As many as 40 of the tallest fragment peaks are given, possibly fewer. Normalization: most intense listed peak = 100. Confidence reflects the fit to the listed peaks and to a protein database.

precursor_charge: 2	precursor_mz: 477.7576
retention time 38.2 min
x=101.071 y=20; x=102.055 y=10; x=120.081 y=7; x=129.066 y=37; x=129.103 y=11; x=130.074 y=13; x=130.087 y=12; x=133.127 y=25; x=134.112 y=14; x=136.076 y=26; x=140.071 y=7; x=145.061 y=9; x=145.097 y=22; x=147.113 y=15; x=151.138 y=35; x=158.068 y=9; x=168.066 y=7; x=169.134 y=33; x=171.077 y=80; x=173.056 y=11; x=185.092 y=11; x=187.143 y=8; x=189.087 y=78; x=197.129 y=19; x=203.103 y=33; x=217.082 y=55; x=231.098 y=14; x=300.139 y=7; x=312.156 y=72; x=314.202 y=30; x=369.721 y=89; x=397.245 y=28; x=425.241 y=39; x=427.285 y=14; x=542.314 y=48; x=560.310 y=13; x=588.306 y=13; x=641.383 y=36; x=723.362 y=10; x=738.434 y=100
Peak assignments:
m/z 151.14: y1
m/z 314.20: y2
m/z 427.29: y3
m/z 542.31: y4
m/z 641.38: y5
m/z 738.43: y6
m/z 369.72: y6²⁺
m/z 217.08: b2
m/z 133.13: y1-H2O
m/z 134.11: y1-NH3
m/z 189.09: a2
m/z 169.13: int PV-CO
m/z 197.13: int PV
m/z 312.16: int DPV
m/z 425.24: int PVDI
m/z 588.31: int PVDIY
m/z 136.08: Y immonium
Shortlist:
1) TDPVDIYK[Label:2H(4)], probability 99%
Elemental formula: C43H63[2H]4N9O15
Calculated mass: 953.5008 Da
Precursor error: -0.1 ppm
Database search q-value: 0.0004
From protein: Ras GTPase-activating-like protein IQGAP1 (IQGAP1, P46940)
Species: Homo sapiens
Neutral mass: 953.501 Da
Residues the ladder does not order: T1-D2

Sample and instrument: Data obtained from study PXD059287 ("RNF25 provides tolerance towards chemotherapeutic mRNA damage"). The biological source of the sample is Homo sapiens. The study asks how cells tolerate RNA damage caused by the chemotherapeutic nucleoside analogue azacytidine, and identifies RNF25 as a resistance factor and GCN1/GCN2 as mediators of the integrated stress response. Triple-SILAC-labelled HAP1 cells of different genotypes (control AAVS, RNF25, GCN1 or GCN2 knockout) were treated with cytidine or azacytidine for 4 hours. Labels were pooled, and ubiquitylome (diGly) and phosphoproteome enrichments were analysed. Sample conditions: strain: HAP1; material: cells; dose: 5 µM; time: 4 hours; extract: diGly (ubiquitin remnant) peptide enrichment. Digestion of the proteins employed trypsin. MS instrument: Q Exactive Plus | fragmentation: HCD.